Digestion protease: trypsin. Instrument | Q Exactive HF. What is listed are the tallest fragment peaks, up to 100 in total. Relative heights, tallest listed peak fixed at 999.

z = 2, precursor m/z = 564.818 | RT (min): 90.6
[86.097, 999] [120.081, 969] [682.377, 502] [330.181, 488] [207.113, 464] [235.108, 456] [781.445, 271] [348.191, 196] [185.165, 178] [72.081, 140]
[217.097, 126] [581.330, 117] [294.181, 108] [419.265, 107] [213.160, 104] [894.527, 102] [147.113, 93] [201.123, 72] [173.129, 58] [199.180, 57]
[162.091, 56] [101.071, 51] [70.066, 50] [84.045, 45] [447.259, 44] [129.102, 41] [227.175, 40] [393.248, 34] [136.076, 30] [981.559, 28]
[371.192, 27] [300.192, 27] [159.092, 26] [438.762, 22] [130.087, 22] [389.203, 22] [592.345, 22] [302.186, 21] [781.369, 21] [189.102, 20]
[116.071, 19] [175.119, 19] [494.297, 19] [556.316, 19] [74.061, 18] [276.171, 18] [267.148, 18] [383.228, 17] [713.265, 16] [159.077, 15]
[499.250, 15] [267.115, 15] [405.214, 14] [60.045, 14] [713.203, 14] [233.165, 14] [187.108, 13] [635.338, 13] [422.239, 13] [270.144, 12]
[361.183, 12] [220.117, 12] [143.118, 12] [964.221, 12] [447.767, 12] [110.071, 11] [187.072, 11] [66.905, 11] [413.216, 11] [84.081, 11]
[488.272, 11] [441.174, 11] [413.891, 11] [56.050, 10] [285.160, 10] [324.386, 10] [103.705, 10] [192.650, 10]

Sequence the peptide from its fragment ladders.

From precursor m/z 564.818 and charge 2+, the neutral mass comes to 1127.621 Da.

y ladder (C-terminus first), start = water + proton (19.018):
y1 147.113: +128.095 = K
y2 294.181: +147.068 = F
y3 393.248: +99.067 = V
y4 494.297: +101.049 = T
y5 581.330: +87.033 = S
y6 682.377: +101.047 = T
y7 781.445: +99.068 = V
y8 894.527: +113.082 = L/I
y9 981.559: +87.032 = S
From the end of the y ladder to the whole peptide (MH+): 147.07 = F

b series read N-terminus first; origin at a proton (1.007):
b2 235.108: +234.101 = perhaps A + Y, or F + S, or H + P (order unknown)
b3 348.191: +113.083 = L/I
b4 447.259: +99.068 = V
b6 635.338: +188.079 = perhaps G + M, or S + T (order unknown)

Matched peptide: FSLVTSTVFK. Calculated mass: 1127.623 Da. The ladders do not distinguish L from I.

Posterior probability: 99%
Fragment annotation: 86.097 (imm(L/I)), 120.081 (imm(F)), 682.377 (y(6)), 330.181 (b(3)-18), 207.113 (a(2)), 235.108 (b(2)), 781.445 (y(7)), 348.191 (b(3)), 185.165 (internal-LV-28), 72.081 (imm(V)), 217.097 (b(2)-18), 581.330 (y(5)), 294.181 (y(2)), 419.265 (a(4)), 213.160 (internal-LV), 894.527 (y(8)), 147.113 (y(1)), 201.123 (internal-SL), 173.129 (internal-SL-28), 447.259 (b(4)), 129.102 (y(1)-18), 393.248 (y(3)), 981.559 (y(9)), 300.192 (internal-SLV), 438.762 (y(8)-18^2), 130.087 (y(1)-17), 389.203 (internal-VTST), 494.297 (y(4)), 74.061 (imm(T)), 276.171 (y(2)-18), 60.045 (imm(S)), 635.338 (b(6)), 447.767 (y(8)^2), 84.081 (imm(K-17))